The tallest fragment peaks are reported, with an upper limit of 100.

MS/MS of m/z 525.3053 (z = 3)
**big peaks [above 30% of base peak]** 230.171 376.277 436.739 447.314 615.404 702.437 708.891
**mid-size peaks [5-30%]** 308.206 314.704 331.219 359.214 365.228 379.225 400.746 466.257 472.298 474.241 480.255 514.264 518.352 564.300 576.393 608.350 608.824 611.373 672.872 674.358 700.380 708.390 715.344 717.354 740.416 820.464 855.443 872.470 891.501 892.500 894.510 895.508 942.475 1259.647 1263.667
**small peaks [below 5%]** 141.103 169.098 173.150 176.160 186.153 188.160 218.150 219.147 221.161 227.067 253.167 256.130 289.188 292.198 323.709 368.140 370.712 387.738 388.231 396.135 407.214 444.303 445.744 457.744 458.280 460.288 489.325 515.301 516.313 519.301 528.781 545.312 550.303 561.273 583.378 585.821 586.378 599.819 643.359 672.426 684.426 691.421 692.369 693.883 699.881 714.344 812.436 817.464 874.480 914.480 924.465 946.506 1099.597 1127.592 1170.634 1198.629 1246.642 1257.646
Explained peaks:
- y1 +K[TMT6plex], 376.28
- y2 +A, 447.31
- y3 +A, 518.35
- y4 +P, 615.40
- y4 2+, 308.21
- y5 +S, 702.44
- y6 +D, 817.46
- y7 +E, 946.51
- y9 2+ +LR, 608.35
- b1 +[TMT6plex]-E, 359.21
- b2 +L, 472.30
- b3 2+ +R, 314.70
- b4 2+ +E, 379.23
- b5 +D, 872.47
- b5 2+, 436.74
- b6 2+ +S, 480.26
- b7 2+ +P, 528.78
- b8 +A, 1127.59
- b8 2+, 564.30
- b9 +A, 1198.63
- b9 2+, 599.82
- y5-H2O, 684.43
- b3-NH3, 611.37
- b4-NH3, 740.42
- b4-NH3 2+, 370.71
- b5-NH3, 855.44
- b6-NH3, 942.48
- a1, 331.22
- a2, 444.30
- a8, 1099.60
- a9, 1170.63
- precursor-H2O 3+, 519.30
- int PA-CO, 141.10
- int PA, 169.10
- int SPA, 256.13
- int LRED, 514.26
- whole tag, 230.17
Peptide candidates:
1) [TMT6plex]-ELREDSPAAK[TMT6plex] [very high]
PTMs: a TMT 6/10/11-plex tag on the N-terminus and a TMT 6/10/11-plex tag on K10 | Monoisotopic mass: 1572.8877 Da | Matched intensity: 57% | Backbone bonds with an ion: 9 of 9 | Protein: Periaxin (Prx, O55103) | Species: Mus musculus | Neutral mass: 1572.894 Da | Stretches of unproven order: none

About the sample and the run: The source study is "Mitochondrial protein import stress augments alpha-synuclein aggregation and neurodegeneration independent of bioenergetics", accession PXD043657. Organism: Mus musculus. Recorded for this sample: material: spinal cord, Triton X-100 insoluble fraction; extract: 0.5% Triton X-100 insoluble fraction. Proteins were proteolysed with trypsin. Data acquired on Orbitrap Fusion Lumos.